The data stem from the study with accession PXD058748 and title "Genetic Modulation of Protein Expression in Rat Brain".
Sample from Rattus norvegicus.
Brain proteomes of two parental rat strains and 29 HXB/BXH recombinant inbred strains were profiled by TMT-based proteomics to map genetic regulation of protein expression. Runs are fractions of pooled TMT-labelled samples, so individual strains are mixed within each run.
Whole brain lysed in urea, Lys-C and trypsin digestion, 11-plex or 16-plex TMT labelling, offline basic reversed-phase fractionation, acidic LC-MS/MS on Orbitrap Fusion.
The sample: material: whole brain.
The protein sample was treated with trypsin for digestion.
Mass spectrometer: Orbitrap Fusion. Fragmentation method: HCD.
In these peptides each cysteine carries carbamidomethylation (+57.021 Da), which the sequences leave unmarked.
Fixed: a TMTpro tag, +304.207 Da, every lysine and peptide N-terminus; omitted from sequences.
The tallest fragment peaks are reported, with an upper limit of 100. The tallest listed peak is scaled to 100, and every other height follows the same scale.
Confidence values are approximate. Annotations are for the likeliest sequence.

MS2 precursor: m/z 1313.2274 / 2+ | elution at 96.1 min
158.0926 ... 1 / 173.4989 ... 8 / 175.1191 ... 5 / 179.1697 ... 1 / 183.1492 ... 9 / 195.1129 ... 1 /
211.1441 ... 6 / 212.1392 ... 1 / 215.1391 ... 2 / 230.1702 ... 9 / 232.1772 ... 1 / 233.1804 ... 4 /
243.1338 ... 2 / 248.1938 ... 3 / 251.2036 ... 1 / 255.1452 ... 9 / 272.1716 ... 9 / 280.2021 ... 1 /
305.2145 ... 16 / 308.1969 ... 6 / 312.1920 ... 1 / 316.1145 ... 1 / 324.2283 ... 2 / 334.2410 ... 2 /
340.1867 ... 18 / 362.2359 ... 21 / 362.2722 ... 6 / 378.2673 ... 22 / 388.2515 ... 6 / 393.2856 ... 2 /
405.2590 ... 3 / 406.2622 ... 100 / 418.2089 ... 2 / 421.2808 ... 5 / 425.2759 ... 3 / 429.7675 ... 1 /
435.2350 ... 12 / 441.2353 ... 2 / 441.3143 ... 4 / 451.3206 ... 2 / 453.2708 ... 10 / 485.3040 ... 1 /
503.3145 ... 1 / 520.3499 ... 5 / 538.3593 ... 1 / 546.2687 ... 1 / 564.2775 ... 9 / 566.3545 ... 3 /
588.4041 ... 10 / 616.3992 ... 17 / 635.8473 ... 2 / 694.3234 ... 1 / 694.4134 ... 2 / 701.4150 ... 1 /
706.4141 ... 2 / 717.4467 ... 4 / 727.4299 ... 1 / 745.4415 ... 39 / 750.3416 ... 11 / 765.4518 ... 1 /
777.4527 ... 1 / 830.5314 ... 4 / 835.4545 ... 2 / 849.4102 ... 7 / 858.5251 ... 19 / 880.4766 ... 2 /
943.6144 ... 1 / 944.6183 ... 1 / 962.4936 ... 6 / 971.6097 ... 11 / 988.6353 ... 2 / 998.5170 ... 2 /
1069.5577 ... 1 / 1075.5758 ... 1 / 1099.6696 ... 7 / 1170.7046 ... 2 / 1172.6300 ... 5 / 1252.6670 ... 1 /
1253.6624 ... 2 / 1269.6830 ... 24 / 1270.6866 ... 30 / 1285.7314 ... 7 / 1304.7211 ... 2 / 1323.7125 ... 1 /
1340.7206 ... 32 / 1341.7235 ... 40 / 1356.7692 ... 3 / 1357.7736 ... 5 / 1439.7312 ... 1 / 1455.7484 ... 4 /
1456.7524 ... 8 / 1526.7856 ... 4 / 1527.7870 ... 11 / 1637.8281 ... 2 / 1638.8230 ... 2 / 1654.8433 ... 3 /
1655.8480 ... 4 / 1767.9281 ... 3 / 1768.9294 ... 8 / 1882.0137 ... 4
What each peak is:
158.0926 y1-NH3
175.1191 y1
183.1492 int PI-CO
195.1129 int PP
211.1441 int PI
215.1391 int IE-CO
243.1338 int IE
255.1452 y2-NH3
272.1716 y2
305.2145 whole tag
308.1969 int PPI
316.1145 int GEE
324.2283 int PII
340.1867 int PIE
378.2673 a1
406.2622 b1
418.2089 y3-NH3
421.2808 int PPII
435.2350 y3
453.2708 int PIEI
485.3040 b2-H2O
503.3145 b2
520.3499 int PPIIV
546.2687 y4-H2O
564.2775 y4
566.3545 int PIEIL
588.4041 a3
616.3992 b3
694.4134 int PIEILQ
717.4467 a4
727.4299 b4-H2O
745.4415 b4
750.3416 y6
830.5314 a5
849.4102 y7
858.5251 b5
943.6144 a6
962.4936 y8
971.6097 b6
1075.5758 y9
1099.6696 b7
1170.7046 b8
1172.6300 y10
1252.6670 y11-NH3
1253.6624 y11-NH3 iso1
1269.6830 y11
1270.6866 y11 iso1
1285.7314 b9
1304.7211 precursor-NH3^2+
1340.7206 y12
1341.7235 y12 iso1
1356.7692 b10
1357.7736 b10 iso1
1455.7484 y13
1526.7856 y14
1637.8281 y15-NH3
1638.8230 y15-NH3 iso1
1654.8433 y15
1655.8480 y15 iso1
1767.9281 y16
Rank 1: TPIEILQADAPPIIVGEEYPR (prob. 99%)
Modifications: only the fixed ones; Molecular formula: C114[13C]7H194N26[15N]2O36; Calculated mass: 2624.4386 Da; Bonds covered: 19 of 20; Precursor neutral mass: 2624.440 Da; Residues whose order the peaks leave open: G16-E17